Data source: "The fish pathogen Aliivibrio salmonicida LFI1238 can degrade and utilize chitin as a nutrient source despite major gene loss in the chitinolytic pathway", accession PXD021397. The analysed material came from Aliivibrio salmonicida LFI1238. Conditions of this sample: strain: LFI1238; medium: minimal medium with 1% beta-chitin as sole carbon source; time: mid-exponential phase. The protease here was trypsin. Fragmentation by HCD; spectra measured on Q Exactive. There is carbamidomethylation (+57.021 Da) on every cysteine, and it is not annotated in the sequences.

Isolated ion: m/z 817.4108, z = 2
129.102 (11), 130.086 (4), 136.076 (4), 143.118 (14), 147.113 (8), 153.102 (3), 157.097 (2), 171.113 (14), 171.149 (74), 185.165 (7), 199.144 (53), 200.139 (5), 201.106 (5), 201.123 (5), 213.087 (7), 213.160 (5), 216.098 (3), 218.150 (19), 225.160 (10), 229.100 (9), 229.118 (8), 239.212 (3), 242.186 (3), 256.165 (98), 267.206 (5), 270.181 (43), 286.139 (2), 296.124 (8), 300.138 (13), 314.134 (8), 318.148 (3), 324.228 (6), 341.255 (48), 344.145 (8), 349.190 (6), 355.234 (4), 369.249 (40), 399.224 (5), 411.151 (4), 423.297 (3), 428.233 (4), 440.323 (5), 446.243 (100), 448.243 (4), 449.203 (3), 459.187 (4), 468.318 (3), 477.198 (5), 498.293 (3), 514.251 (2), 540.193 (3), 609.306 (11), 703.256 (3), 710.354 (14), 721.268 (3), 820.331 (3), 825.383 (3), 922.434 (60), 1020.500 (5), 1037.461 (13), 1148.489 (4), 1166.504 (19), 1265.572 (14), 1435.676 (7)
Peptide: VVGLVEDPDTYPMAK - confident
Modified residues: none | Mass error: +0.1 ppm | Share of listed intensity explained: 91% | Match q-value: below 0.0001 | Source protein: Asparagine--tRNA ligase (asnS, B6EKD0) | Protein positions: 99-113 | Organism: Aliivibrio salmonicida | Precursor neutral mass: 1632.807 Da
Fragment matches:
129.102 11 y1-18
130.086 4 y1-17
136.076 4 imm Y
143.118 14 int(GL-28)
147.113 8 y1
153.102 3 ?
157.097 2 int(VG)
171.113 14 int(GL)
171.149 74 a2
185.165 7 int(LV-28)
199.144 53 b2
200.139 5 y2-18
201.106 5 int(PM-28)
201.123 5 y2-17
213.087 7 int(DP)
213.160 5 int(LV)
216.098 3 ?
218.150 19 y2
225.160 10 ?
229.100 9 int(PM)
229.118 8 int(VE)
239.212 3 ?
242.186 3 ?
256.165 98 b3
267.206 5 ?
270.181 43 int(VGL)
286.139 2 ?
296.124 8 int(PDT-18)
300.138 13 int(PMA)
314.134 8 int(PDT)
318.148 3 ?
324.228 6 ?
341.255 48 a4
344.145 8 int(VED)
349.190 6 y3
355.234 4 ?
369.249 40 b4
399.224 5 int(GLVE)
411.151 4 ?
423.297 3 ?
428.233 4 y4-18
440.323 5 a5
446.243 100 y4
448.243 4 ?
449.203 3 ?
459.187 4 ?
468.318 3 b5
477.198 5 int(PDTY)
498.293 3 ?
514.251 2 ?
540.193 3 ?
609.306 11 y5
703.256 3 ?
710.354 14 y6
721.268 3 ?
820.331 3 ?
825.383 3 y7
922.434 60 y8
1020.500 5 ?
1037.461 13 y9
1148.489 4 y10-18
1166.504 19 y10
1265.572 14 y11
1435.676 7 y13